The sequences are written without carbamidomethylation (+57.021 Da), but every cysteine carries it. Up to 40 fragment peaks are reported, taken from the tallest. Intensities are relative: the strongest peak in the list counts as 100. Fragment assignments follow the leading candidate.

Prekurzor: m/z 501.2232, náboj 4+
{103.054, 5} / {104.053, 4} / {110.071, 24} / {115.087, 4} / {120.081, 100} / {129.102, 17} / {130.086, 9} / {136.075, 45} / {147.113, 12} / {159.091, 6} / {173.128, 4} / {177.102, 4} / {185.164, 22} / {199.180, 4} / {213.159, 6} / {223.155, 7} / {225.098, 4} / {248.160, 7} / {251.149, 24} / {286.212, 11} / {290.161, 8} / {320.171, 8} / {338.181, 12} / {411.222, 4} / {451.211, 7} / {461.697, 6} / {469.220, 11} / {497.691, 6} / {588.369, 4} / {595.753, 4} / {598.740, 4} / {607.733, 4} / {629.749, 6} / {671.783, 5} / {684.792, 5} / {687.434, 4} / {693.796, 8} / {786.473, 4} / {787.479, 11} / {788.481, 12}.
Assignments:
| m/z | ion |
|---|---|
| 147.11 | y1+ +K |
| 248.16 | y2+ +T |
| 411.22 | y3+ +Y |
| 693.80 | y11++ |
| 251.15 | b2+ +HL |
| 338.18 | b3+ +S |
| 469.22 | b4+ +M |
| 497.69 | b8++ |
| 129.10 | y1-H2O+ |
| 130.09 | y1-NH3+ |
| 684.79 | y11-H2O++ |
| 320.17 | b3-H2O+ |
| 451.21 | b4-H2O+ |
| 595.75 | b10-H2O++ |
| 223.16 | a2+ |
| 104.05 | imm M |
| 110.07 | imm H |
| 120.08 | imm F |
| 136.08 | imm Y |
Plausible peptides:
#1 HLSMFPQDLTYGYYTK plus a calcium ion in place of two protons (+37.947 Da), site not determined (90%)
Precursor neutral mass: 2000.864 Da

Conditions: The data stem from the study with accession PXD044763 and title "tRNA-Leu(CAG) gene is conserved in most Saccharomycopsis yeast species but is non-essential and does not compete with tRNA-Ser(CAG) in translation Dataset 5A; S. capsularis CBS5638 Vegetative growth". Sample source (organism): Saccharomycopsis capsularis. Recorded for this sample: strain: CBS5638; material: cells; time: 3 days (vegetative growth); medium: YPD agar. Peptides were produced with trypsin as the protease. The instrument in this experiment was Q Exactive; ions were fragmented by HCD.